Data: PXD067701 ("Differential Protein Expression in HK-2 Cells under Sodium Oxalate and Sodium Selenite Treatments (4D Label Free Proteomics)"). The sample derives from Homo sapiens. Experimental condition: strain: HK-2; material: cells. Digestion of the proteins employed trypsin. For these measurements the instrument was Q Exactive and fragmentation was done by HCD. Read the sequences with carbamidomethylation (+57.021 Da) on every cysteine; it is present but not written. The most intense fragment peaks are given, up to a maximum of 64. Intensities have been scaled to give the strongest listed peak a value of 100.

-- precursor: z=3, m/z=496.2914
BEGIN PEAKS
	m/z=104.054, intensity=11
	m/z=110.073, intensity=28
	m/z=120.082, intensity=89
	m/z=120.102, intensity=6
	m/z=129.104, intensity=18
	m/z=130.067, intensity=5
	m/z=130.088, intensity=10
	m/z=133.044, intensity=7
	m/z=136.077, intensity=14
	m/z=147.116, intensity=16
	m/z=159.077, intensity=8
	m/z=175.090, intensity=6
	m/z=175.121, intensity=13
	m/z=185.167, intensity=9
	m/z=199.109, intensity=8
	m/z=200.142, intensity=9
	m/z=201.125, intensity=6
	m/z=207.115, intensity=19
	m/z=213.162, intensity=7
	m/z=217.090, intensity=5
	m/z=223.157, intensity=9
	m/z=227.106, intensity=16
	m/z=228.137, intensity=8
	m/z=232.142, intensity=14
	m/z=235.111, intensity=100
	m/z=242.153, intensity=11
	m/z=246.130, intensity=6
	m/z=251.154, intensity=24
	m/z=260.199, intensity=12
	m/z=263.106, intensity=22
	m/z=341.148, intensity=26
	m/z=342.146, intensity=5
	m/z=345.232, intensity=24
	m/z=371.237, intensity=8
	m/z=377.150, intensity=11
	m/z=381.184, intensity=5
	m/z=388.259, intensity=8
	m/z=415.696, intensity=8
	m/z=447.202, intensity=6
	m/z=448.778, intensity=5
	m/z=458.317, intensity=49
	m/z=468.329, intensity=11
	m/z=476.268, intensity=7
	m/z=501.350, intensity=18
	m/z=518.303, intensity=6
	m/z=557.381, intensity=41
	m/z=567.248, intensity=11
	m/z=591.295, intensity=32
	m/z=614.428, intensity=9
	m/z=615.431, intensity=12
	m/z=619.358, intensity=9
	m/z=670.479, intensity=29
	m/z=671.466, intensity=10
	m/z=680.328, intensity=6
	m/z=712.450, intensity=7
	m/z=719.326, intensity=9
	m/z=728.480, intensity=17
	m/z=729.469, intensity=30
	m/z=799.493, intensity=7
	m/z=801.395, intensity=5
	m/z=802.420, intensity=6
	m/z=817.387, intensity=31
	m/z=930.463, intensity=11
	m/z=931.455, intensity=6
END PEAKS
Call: HLPGADPELVLLGR
ID confidence: confident
Modified residues: none; Theoretical neutral mass: 1485.8304 Da; Error: +14.8 ppm; Bond coverage: 10 of 13; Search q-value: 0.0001; Source protein: Selenoprotein M (SELENOM, Q8WWX9); Taxon: Homo sapiens; Observed mass: 1485.852 Da
Assignments:
m/z 175.12: y1
m/z 232.14: y2
m/z 345.23: y3
m/z 458.32: y4
m/z 557.38: y5
m/z 670.48: y6
m/z 799.49: y7
m/z 448.78: y8(2+)
m/z 251.15: b2
m/z 476.27: b5
m/z 591.30: b6
m/z 817.39: b8
m/z 930.46: b9
m/z 619.36: b12-H2O(2+)
m/z 223.16: a2
m/z 341.15: internal PGAD
m/z 567.25: internal PGADPE
m/z 110.07: imm(H)